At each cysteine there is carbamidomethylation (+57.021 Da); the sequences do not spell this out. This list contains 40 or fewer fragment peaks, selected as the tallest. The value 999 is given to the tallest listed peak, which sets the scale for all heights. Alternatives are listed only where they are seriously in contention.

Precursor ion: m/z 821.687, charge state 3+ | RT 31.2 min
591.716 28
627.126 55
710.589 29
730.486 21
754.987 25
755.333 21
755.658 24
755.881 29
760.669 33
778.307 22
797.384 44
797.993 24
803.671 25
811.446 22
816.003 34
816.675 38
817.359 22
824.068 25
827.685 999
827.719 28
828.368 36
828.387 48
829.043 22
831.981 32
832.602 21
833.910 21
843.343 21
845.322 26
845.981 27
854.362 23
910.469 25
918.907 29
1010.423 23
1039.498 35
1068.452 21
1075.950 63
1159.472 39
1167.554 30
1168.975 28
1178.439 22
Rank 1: S(-h2o)DKGEEQCQDHQELDFISGMK
Reliability: unlikely
Other contenders: SD(-h2o)KGEEQCQDHQELDFISGMK [unlikely]
The site of the modification is ambiguous.
Measured neutral mass: 2462.039 Da
Interpreted peaks under the best match: 1075.950 (y18++), 797.384 (y7+), 1039.498 (y9+), 816.003 (p-NH3+++), 1167.554 (y10+), 910.469 (y8+), 854.362 (y14++)

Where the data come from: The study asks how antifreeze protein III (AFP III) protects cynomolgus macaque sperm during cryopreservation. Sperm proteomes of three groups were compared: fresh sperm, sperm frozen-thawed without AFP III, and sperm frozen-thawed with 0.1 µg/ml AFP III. Experimental condition: organism: Macaca fascicularis; material: sperm. The proteins had been digested by trypsin. Recorded on timsTOF Pro.